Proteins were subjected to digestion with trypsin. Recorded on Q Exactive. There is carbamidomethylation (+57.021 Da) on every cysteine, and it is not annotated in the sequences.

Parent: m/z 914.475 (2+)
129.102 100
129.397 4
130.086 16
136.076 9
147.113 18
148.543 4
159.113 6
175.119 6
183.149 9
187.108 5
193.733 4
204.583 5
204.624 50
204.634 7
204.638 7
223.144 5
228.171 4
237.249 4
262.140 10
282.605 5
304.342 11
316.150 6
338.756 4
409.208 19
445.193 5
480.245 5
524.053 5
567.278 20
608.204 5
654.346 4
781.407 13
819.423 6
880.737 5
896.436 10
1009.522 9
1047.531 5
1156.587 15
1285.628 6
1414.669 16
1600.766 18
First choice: KVSVEEFIDTLSAFDK (almost certain)
Modifications: none | Formula: C83H130N18O28 | Cleavages seen: 12 of 15 | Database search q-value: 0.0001
Explained peaks:
147.113 → y1
262.140 → y2
409.208 → y3
480.245 → y4
567.278 → y5
781.407 → y7
896.436 → y8
1009.522 → y9
1156.587 → y10
1285.628 → y11
1414.669 → y12
1600.766 → y14
228.171 → b2
819.423 → b7
1047.531 → b9
129.102 → y1-H2O
130.086 → y1-NH3
654.346 → b6-H2O
159.113 → internal-VS-CO
187.108 → internal-VS
316.150 → internal-SVE
445.193 → internal-SVEE